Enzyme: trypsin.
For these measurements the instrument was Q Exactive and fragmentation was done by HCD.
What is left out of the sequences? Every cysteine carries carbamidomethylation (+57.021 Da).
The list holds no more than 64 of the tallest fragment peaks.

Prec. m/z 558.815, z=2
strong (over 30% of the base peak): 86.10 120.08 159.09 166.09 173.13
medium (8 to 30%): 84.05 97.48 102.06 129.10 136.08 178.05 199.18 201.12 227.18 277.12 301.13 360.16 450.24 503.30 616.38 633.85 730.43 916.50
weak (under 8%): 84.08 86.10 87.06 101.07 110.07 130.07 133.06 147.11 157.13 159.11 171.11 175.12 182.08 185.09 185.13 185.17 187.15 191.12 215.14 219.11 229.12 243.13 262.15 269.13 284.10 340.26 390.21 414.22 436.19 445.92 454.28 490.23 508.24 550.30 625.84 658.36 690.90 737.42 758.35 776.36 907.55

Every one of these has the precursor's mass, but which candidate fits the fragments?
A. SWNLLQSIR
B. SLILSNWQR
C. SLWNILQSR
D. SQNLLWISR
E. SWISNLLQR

It is C, SLWNILQSR. b and y ion matches: 3 for A, 3 for B, 8 for C, 2 for D and 2 for E.

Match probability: 95%
What each peak is: 175.12 y_1, 262.15 y_2, 390.21 y_3, 503.30 y_4, 616.38 y_5, 730.43 y_6, 916.50 y_7, 201.12 b_2, 450.24 y_7-NH3++, 173.13 a_2, 550.30 precursor-NH3++, 199.18 int. IL-CO, 227.18 int. IL, 301.13 int. WN, 414.22 int. LWN, 84.05 imm Q-NH3, 86.10 imm L/I, 87.06 imm N, 101.07 imm Q, 159.09 imm W